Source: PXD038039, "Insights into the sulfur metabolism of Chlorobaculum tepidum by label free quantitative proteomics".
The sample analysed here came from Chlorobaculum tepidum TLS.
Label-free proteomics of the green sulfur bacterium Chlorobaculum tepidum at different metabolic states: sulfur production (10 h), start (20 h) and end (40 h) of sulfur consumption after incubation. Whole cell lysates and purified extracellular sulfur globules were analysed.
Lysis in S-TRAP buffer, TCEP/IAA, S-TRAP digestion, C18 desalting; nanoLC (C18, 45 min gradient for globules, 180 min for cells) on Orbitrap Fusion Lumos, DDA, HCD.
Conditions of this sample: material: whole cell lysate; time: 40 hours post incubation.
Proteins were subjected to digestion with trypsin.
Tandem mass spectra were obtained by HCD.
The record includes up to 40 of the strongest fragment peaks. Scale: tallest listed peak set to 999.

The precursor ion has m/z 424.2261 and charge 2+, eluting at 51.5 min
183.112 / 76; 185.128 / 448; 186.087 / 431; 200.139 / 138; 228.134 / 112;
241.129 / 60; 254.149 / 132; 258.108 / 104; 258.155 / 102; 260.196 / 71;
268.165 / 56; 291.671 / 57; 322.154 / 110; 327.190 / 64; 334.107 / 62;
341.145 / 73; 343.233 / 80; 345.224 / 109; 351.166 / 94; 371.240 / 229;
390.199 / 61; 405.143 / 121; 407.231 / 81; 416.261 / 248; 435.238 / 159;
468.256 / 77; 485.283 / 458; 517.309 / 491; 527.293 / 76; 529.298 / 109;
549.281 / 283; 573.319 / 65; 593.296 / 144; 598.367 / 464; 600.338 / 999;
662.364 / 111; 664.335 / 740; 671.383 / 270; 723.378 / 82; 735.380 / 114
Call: ANLNIM(ox)R, 90%
PTMs: oxidation on M6 | Molecular formula: C34H62N12O11S | Calculated mass: 846.4382 Da | Bond coverage: 4 of 6 | Source protein: Divinyl chlorophyllide a 8-vinyl-reductase, chloroplastic (CT0995, Q8KDQ0) | Position in protein: 99-105 | Protein's organism: Chlorobaculum tepidum | Observed mass: 846.438 Da | Order taken from the database: A1-N2, M6-R7
Peak annotations: b2 at 186.09 | y2-CH4SO at 258.16 | y2 at 322.15 | y3-CH4SO at 371.24 | y3 at 435.24 | y4-CH4SO at 485.28 | y4 at 549.28 | y5-CH4SO at 598.37 | y5 at 662.36
Likely also present: LAM(ox)TAAVR [z=2] - b2 at 185.13 | y3 at 345.22 | y4 at 416.26 | y5 at 517.31 | y7 at 735.38